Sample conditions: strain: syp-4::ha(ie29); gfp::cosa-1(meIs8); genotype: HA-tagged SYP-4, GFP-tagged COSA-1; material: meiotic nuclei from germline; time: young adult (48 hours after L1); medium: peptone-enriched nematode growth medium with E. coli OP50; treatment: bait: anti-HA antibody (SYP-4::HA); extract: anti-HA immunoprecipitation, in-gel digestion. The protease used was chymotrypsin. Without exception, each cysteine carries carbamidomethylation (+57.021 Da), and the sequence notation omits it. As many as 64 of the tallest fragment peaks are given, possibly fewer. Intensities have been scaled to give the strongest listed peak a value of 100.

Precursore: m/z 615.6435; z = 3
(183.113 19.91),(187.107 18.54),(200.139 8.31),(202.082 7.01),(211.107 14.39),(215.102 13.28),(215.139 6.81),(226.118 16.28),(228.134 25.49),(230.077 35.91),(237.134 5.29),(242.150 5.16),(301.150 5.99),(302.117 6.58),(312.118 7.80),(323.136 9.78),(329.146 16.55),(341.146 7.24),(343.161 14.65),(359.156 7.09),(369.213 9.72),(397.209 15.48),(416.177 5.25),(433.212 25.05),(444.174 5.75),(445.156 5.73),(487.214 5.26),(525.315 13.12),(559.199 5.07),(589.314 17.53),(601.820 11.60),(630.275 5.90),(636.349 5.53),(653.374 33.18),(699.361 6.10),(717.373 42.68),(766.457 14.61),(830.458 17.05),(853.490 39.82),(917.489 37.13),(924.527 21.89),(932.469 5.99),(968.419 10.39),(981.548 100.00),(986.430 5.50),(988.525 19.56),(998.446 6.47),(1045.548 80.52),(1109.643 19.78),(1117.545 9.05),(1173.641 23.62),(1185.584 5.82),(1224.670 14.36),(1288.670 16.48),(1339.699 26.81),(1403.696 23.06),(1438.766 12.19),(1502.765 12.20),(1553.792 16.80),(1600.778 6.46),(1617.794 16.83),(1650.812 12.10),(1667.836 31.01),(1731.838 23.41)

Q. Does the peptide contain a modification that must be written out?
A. Yes, specifically oxidation on M16.

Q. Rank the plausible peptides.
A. INDVDDKGASIQRPGM(+15.99)L
Probability: 98%
Other possibilities: none

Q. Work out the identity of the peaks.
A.
- 433.212: y4+
- 589.314: y5+
- 717.373: y6+
- 830.458: y7+
- 917.489: y8+
- 988.525: y9+
- 1045.548: y10+
- 1173.641: y11+
- 1288.670: y12+
- 1403.696: y13+
- 1502.765: y14+
- 1617.794: y15+
- 1731.838: y16+
- 228.134: b2+
- 343.161: b3+
- 215.139: y2-CH4SO+
- 369.213: y4-CH4SO+
- 525.315: y5-CH4SO+
- 653.374: y6-CH4SO+
- 766.457: y7-CH4SO+
- 853.490: y8-CH4SO+
- 924.527: y9-CH4SO+
- 981.548: y10-CH4SO+
- 1109.643: y11-CH4SO+
- 1224.670: y12-CH4SO+
- 1339.699: y13-CH4SO+
- 1438.766: y14-CH4SO+
- 1553.792: y15-CH4SO+
- 1600.778: y15-NH3+
- 1667.836: y16-CH4SO+
- 211.107: b2-NH3+
- 998.446: b10-NH3+
- 200.139: a2+
- 301.150: int. DKG
- 302.117: int. PGM(+15.99)
- 329.146: int. NDV
- 359.156: int. DDK
- 416.177: int. DDKG
- 444.174: int. NDVD
- 445.156: int. DVDD

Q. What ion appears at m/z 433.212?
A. The peak at m/z 433.212 belongs to y4+, i.e. the last 4 residues (PGML), charge 1+.

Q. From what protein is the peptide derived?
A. Cytochrome c domain-containing protein (cyc-1, Q18853), residues 107 to 123.

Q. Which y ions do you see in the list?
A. y4, y5, y6, y7, y8, y9, y10, y11, y12, y13, y14, y15 and y16.